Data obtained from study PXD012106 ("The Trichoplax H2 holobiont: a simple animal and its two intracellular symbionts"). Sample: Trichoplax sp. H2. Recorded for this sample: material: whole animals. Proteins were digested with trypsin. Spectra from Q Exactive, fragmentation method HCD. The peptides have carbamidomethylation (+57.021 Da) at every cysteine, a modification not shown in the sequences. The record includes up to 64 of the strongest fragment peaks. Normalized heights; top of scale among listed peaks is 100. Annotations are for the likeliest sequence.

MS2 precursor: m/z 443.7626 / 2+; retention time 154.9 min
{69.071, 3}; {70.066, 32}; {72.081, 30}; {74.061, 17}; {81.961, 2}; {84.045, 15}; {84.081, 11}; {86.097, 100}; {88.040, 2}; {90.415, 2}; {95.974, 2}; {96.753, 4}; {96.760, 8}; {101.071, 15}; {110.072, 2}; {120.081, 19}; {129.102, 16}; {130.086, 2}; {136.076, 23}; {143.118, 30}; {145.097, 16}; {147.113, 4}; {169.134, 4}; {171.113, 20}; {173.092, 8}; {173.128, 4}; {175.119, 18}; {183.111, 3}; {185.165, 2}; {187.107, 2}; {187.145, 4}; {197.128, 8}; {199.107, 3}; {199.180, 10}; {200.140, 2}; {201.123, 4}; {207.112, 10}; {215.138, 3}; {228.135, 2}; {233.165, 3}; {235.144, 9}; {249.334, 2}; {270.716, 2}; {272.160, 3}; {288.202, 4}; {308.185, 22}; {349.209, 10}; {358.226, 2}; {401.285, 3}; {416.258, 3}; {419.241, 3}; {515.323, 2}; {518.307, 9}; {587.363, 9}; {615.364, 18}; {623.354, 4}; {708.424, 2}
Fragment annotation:
175.119 → y1 +R
288.202 → y2 +L
419.241 → y3 +M
518.307 → y4 +V
615.364 → y5 +P
308.185 → y5^2+
171.113 → b2 +GI
272.160 → b3 +T
143.118 → a2
169.134 → PV-28 internal
187.145 → IT-28 internal
197.128 → PV internal
199.107 → TP internal
215.138 → IT internal
70.066 → immonium P
72.081 → immonium V
74.061 → immonium T
86.097 → immonium L/I
Match: GITPVMLR
ID confidence: very high
Close rivals: -
Mods: none; Backbone bonds with an ion: 6 of 7; Protein match: Mitochondrial carnitine/acylcarnitine carrier protein (TRIADDRAFT_25969, B3RXX6); Residues: 264-271; Residues the ladder does not order: G1-I2